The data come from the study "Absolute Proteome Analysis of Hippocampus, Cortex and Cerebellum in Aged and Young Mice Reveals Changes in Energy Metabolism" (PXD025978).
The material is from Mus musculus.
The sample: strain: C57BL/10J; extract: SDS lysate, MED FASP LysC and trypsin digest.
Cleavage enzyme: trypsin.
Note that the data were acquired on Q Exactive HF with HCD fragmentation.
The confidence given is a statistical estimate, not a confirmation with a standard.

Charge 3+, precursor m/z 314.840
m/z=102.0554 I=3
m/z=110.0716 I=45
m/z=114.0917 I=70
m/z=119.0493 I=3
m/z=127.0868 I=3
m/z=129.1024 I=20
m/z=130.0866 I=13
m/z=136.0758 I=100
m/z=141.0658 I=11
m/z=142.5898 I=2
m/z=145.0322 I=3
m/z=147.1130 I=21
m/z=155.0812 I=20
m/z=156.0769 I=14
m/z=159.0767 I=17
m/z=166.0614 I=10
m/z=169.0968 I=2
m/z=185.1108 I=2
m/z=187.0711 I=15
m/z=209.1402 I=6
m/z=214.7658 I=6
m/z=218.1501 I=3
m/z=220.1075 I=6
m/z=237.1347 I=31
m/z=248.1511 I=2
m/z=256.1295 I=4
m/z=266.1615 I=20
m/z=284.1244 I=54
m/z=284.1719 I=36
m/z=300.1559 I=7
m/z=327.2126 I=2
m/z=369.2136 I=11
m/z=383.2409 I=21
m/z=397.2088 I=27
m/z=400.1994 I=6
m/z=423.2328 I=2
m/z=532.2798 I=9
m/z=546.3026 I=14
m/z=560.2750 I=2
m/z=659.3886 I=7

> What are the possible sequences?
PGELYVHK [99%]

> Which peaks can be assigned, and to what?
147.1130 y1 +K | 284.1719 y2 +H | 142.5898 y2++ | 383.2409 y3 +V | 546.3026 y4 +Y | 659.3886 y5 +L | 423.2328 y7++ +GE | 155.0812 b2 +PG | 284.1244 b3 +E | 397.2088 b4 +L | 560.2750 b5 +Y | 129.1024 y1-H2O | 130.0866 y1-NH3 | 266.1615 y2-H2O | 127.0868 a2 | 256.1295 a3 | 369.2136 a4 | 532.2798 a5 | 159.0767 int(GE-CO) | 187.0711 int(GE) | 209.1402 int(VH-CO) | 237.1347 int(VH) | 300.1559 int(GEL) | 400.1994 int(YVH) | 102.0554 imm(E) | 110.0716 imm(H) | 136.0758 imm(Y)

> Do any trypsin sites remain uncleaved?
Zero.

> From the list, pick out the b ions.
b2, b3, b4 and b5.

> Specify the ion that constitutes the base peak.
Ion imm(Y) is the peak at m/z 136.0758: the immonium ion of tyrosine.